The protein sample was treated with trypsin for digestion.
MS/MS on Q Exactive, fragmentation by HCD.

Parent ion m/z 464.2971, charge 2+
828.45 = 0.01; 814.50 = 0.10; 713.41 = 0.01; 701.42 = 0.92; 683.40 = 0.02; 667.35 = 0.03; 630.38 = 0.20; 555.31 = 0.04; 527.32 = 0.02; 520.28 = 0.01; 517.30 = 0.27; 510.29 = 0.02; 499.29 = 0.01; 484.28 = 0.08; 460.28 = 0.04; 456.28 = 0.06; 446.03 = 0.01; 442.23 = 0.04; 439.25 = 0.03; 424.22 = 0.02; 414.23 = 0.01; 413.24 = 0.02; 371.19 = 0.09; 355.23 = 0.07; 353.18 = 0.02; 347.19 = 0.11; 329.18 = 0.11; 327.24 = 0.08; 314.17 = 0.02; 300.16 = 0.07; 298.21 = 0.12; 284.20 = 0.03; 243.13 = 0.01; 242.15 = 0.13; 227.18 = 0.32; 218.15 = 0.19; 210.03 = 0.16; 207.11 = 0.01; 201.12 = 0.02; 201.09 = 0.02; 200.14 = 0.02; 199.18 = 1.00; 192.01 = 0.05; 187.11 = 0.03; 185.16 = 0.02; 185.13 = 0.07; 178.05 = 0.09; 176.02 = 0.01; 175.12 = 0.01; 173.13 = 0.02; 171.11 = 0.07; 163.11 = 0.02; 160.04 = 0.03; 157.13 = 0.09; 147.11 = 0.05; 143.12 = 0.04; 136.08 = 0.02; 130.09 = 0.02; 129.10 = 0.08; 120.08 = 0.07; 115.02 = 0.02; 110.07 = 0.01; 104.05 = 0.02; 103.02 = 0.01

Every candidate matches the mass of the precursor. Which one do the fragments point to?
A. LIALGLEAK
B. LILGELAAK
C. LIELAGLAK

The peptide is LIALGLEAK (A).

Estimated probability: 99%
What each peak is:
129.10 y1-H2O
130.09 y1-NH3
143.12 int. LG-CO
147.11 y1
157.13 int. IA-CO
171.11 int. LG
185.13 int. IA
199.18 a2
200.14 y2-H2O
201.09 int. EA
201.12 y2-NH3
218.15 y2
227.18 b2
242.15 int. ALG
243.13 int. LE
284.20 int. LGL
298.21 b3
300.16 int. GLE
314.17 int. LEA
329.18 y3-H2O
347.19 y3
355.23 int. IALG
371.19 int. GLEA
413.24 int. LGLE
460.28 y4
499.29 y5-H2O
517.30 y5
630.38 y6
683.40 y7-H2O
701.42 y7
814.50 y8